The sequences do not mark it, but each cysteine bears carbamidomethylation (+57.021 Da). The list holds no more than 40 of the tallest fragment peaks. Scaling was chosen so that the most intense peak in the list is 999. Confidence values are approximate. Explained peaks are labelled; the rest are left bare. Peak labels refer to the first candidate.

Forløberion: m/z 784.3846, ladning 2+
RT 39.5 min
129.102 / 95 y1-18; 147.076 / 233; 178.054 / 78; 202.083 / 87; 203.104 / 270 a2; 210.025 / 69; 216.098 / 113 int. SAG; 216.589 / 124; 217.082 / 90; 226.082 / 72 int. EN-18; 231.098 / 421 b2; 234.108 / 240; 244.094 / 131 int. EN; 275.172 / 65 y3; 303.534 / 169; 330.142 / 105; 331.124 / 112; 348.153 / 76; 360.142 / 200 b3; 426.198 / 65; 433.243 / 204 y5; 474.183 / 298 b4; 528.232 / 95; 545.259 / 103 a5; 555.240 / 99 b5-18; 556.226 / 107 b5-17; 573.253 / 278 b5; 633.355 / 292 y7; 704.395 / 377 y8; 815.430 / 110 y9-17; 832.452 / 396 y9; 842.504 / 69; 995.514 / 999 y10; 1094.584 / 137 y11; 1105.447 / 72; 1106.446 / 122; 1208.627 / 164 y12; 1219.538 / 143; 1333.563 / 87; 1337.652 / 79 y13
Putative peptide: TEENVYQASLSAGAK (prob. 99%)
Mods: none | Molecular formula: C66H106N18O26 | Monoisotopic mass: 1566.7526 Da | Mass error: +1.3 ppm | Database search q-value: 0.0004 | Protein match: Flagellar hook-associated protein FlgL (flgL, A0ABT6TWM0) | Residues: 281-295

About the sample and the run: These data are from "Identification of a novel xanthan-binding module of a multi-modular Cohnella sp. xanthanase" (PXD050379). The material is from Cohnella sp. Recorded for this sample: strain: 56 VKM B-36720; genome: JAZDQE000000000; material: culture supernatant (secretome); extract: in-gel tryptic digest. Proteins were digested with trypsin. The spectra come from Q Exactive HF, and fragmentation was by HCD.